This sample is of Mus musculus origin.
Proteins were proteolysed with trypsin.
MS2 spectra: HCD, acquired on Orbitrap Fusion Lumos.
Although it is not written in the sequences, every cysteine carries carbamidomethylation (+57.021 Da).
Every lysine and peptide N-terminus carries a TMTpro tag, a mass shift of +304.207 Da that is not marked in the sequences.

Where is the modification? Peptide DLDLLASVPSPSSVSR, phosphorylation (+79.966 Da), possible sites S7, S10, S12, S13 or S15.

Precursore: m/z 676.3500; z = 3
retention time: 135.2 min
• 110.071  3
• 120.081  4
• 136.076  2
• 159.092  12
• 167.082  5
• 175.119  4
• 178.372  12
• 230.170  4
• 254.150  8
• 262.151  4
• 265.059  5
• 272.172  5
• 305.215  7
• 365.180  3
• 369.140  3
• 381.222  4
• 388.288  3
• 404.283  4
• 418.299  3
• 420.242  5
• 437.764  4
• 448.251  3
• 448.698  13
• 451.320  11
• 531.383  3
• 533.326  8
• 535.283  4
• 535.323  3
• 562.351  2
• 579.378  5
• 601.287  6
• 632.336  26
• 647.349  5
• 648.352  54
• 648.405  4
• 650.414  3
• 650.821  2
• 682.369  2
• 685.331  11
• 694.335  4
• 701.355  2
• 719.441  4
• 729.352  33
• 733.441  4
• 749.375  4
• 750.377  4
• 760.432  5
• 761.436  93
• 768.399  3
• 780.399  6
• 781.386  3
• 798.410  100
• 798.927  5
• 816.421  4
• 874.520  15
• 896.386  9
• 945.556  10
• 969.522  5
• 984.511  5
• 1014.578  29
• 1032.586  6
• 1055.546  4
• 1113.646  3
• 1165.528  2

A modification at S10 accounts for y5 at 535.283 and y6 at 632.336, whereas one at S12 does not. Modification at S10 explains y8^2+ at 448.698, y8 at 896.386 and b7 at 1032.586; modification at S7 does not. Looking at y4 at 448.251, y5 at 535.283 and y6 at 632.336, the match is with S10, not with S13. It sits on S10: DLDLLASVPS[Phospho]PSSVSR.

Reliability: 99%
Ion assignments: {"y1": 175.119, "y2": 262.151, "y4": 448.251, "y5": 535.283, "y6": 632.336, "y8": 896.386, "y8^2+": 448.698, "b1": 420.242, "b2": 533.326, "b3": 648.352, "b4": 761.436, "b5": 874.520, "b6": 945.556, "b7": 1032.586, "y7-H3PO4": 701.355, "y8-H3PO4": 798.410, "y10-H3PO4": 984.511, "y11-H3PO4": 1055.546, "b7-H2O": 1014.578, "b8-H2O": 1113.646, "a4": 733.441, "int. PS[Phospho]": 265.059, "whole tag": 305.215}